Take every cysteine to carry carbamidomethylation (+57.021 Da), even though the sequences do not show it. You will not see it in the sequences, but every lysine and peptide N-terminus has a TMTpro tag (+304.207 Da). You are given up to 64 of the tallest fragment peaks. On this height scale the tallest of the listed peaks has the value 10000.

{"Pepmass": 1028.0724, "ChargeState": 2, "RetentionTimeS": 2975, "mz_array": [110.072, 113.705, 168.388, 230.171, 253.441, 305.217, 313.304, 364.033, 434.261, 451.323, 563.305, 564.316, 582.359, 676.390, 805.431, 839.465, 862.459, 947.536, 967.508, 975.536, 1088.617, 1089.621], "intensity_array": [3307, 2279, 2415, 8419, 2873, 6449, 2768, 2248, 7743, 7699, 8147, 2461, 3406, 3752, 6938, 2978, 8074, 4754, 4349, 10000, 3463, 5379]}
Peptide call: EELEGLIQEQMK
Chance of being right: 99%
Mods: only the fixed ones
Calculated monoisotopic mass: 2054.1215 Da
Mass error: +4.3 ppm
Explained intensity: 71%
Cleavages seen: 10 of 11
From protein: Beta-adducin (Add2, Q9QYB8)
Position in protein: 65-76
Protein's organism: Mus musculus
Annotated peaks: 305.22 whole tag, 434.26 b1+, 451.32 y1+, 563.31 b2+, 582.36 y2+, 676.39 b3+, 805.43 b4+, 839.47 y4+, 862.46 b5+, 947.54 a6+, 967.51 y5+, 975.54 b6+, 1088.62 b7+

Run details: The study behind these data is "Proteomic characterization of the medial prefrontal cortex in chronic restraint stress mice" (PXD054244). Sample origin: Mus musculus. Recorded for this sample: material: medial prefrontal cortex. Enzyme used for proteolysis: trypsin. Recorded on Orbitrap Fusion Lumos.